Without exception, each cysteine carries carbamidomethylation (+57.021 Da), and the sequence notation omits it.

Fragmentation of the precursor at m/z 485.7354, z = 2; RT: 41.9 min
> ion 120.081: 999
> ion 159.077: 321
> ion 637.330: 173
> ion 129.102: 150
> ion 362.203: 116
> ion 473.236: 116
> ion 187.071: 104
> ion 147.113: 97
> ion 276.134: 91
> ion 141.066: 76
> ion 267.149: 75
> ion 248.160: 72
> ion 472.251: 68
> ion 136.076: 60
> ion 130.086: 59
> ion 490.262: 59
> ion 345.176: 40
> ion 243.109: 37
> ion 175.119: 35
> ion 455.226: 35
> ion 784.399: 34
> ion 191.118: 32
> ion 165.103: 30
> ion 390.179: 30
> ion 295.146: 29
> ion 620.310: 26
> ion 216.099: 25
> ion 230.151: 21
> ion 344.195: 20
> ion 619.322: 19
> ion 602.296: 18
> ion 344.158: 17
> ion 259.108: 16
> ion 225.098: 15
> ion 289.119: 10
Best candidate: DAFFQNTK
Confidence in the match: 0.99
PTMs: none
Elemental formula: C44H63N11O14
Theoretical neutral mass: 969.4556 Da
Source protein: Cytidylate kinase (cmk, Q73KY7)
Position in protein: 434-441
Interpreted peaks:
m/z 120.08: imm. F
m/z 129.10: y1-H2O
m/z 130.09: y1-NH3
m/z 147.11: y1
m/z 159.08: a2
m/z 187.07: b2
m/z 216.10: internal NT
m/z 230.15: y2-H2O
m/z 243.11: internal QN
m/z 248.16: y2
m/z 267.15: internal FF-CO
m/z 276.13: internal FQ
m/z 295.15: internal FF
m/z 344.16: internal QNT
m/z 344.20: y3-H2O
m/z 345.18: y3-NH3
m/z 362.20: y3
m/z 390.18: internal FQN
m/z 472.25: y4-H2O
m/z 473.24: y4-NH3
m/z 490.26: y4
m/z 619.32: y5-H2O
m/z 620.31: y5-NH3
m/z 637.33: y5
m/z 784.40: y6

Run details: The sample is from Treponema denticola ATCC 35405. The sample: strain: ATCC 35405. Digestion: trypsin. The peptides were measured on Q Exactive.